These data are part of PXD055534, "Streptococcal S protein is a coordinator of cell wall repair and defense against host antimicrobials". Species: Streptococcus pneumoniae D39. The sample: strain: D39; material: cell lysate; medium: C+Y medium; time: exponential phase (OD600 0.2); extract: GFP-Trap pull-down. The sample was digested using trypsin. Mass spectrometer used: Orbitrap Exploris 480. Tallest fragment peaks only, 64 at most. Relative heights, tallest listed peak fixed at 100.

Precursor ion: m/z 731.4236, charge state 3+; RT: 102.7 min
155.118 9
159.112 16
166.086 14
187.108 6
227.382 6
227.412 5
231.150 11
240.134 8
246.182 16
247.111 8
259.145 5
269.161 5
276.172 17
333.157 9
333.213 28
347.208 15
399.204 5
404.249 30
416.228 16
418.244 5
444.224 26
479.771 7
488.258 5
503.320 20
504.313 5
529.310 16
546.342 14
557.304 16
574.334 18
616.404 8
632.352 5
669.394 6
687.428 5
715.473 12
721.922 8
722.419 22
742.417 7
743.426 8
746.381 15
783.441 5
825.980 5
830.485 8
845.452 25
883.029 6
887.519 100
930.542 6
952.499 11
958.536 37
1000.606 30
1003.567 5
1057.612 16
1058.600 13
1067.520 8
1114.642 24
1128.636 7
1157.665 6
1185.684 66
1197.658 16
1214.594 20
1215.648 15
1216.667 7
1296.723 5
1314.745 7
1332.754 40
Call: SVLEIKDLHVEIEGKEILK
Confidence: 0.45
Also possible: SVIEIKDLHVEIEGKEILK, probability 0.45
The sequence fits with Ile and with Leu.
Fragment ions (best match):
155.118 9 n/a
159.112 16 a_2
166.086 14 n/a
187.108 6 b_2
227.382 6 n/a
227.412 5 n/a
231.150 11 n/a
240.134 8 n/a
246.182 16 n/a
247.111 8 n/a
259.145 5 n/a
269.161 5 n/a
276.172 17 n/a
333.157 9 n/a
333.213 28 n/a
347.208 15 n/a
399.204 5 n/a
404.249 30 n/a
416.228 16 n/a
418.244 5 n/a
444.224 26 n/a
479.771 7 n/a
488.258 5 n/a
503.320 20 n/a
504.313 5 n/a
529.310 16 n/a
546.342 14 n/a
557.304 16 n/a
574.334 18 n/a
616.404 8 n/a
632.352 5 b_11²⁺
669.394 6 n/a
687.428 5 y_6
715.473 12 n/a
721.922 8 n/a
722.419 22 n/a
742.417 7 n/a
743.426 8 n/a
746.381 15 n/a
783.441 5 n/a
825.980 5 y_14²⁺
830.485 8 n/a
845.452 25 n/a
883.029 6 n/a
887.519 100 n/a
930.542 6 n/a
952.499 11 n/a
958.536 37 b_17-NH3²⁺
1000.606 30 n/a
1003.567 5 y_17²⁺
1057.612 16 n/a
1058.600 13 y_9
1067.520 8 n/a
1114.642 24 n/a
1128.636 7 n/a
1157.665 6 y_10
1185.684 66 n/a
1197.658 16 n/a
1214.594 20 n/a
1215.648 15 n/a
1216.667 7 n/a
1296.723 5 n/a
1314.745 7 n/a
1332.754 40 n/a